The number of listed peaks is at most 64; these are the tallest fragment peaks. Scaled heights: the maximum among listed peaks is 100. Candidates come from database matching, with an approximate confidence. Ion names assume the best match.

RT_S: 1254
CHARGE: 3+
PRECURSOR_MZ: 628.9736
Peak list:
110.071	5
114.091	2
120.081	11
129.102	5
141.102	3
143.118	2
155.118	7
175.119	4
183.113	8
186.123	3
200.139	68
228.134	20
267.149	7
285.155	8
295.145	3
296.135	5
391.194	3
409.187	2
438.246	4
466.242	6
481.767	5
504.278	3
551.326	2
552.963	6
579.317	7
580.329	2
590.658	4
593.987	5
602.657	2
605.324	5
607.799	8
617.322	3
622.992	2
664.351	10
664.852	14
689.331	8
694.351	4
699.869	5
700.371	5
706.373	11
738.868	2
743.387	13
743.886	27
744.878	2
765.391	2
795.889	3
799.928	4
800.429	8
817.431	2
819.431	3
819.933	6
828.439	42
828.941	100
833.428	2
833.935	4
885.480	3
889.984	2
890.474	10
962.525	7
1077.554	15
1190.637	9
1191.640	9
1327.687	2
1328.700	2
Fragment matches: [(110.071, "H immonium"), (120.081, "F immonium"), (129.102, "y1-H2O"), (267.149, "a2"), (295.145, "b2"), (409.187, "b3"), (607.799, "y11(2+)"), (689.331, "y12(2+)"), (738.868, "y13(2+)"), (795.889, "y14(2+)"), (817.431, "y7")]
Leading candidate: FFNVYGPNEYHKGGQK (fairly confident, 90%)
PTMs: none
Calculated mass: 1883.8955 Da
Mass error: +1.8 ppm
Cleavages seen: 5 of 15
Source protein: ADP-L-glycero-D-manno-heptose-6-epimerase (hldD, B2UQ57)
Measured neutral mass: 1883.899 Da
Order taken from the database: G6-E9, Y10-K16
Probable second peptide in the scan: NIGISAHIDAGKTTLSER [z=3] - y1 175.119, b2 228.134, b3 285.155, y3 391.194, y4 504.278, y5 605.324, y6 706.373, y9 962.525, y10 1077.554, y11 1190.637

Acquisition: The sample analysed here came from Akkermansia muciniphila ATCC BAA-835. Sample conditions: strain: MucT (ATCC BAA-835); material: cells; medium: basal medium; treatment: vehicle control; time: 12 h. The proteins were cleaved with trypsin. Spectra were acquired by HCD fragmentation; the instrument was Orbitrap Exploris 480.